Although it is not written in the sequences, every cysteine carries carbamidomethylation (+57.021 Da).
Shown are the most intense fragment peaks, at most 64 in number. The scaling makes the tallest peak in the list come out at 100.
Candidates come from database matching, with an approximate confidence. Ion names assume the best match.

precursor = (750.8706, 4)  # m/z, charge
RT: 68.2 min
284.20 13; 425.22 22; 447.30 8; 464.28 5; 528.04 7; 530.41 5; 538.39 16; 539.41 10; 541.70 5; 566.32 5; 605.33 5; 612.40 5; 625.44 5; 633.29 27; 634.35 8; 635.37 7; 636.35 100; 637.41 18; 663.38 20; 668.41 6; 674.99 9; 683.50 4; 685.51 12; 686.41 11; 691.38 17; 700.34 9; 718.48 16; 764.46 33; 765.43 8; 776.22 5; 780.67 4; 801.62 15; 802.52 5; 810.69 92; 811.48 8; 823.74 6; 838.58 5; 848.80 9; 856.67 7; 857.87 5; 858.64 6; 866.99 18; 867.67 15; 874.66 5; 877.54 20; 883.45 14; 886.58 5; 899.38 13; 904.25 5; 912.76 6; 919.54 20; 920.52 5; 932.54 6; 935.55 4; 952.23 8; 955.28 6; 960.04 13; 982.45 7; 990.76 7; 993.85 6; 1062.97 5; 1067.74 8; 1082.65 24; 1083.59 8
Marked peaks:
b5	636.35
y15²⁺	810.69
y7	764.46
b9	1082.65
b8	919.54
y8	877.54
y6	663.38
y16²⁺	866.99
b5 isotope	637.41
b11²⁺	691.38
y15-H2O²⁺	801.62
y17²⁺	960.04
y24³⁺	899.38
b9 isotope	1083.59
y7 isotope	765.43
b16²⁺	955.28
b8 isotope	920.52
Candidates:
1) K(+14.02)YCGIPGEYWLGNDKISQLTNM(+15.99)GPTK - 25%
2) KYCGIPGE(+14.02)YWLGNDKISQLTNM(+15.99)GPTK - 10%
These differ only in where the modification sits.

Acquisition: organism=Ovis aries. Conditions of this sample: strain: Ile-de-France; material: granulosa cells from preovulatory follicles; fraction: gel band 2. Proteolysis was carried out with trypsin. Instrument used: LTQ Orbitrap Velos. MS2 resolution: low (0.5 m/z tolerance).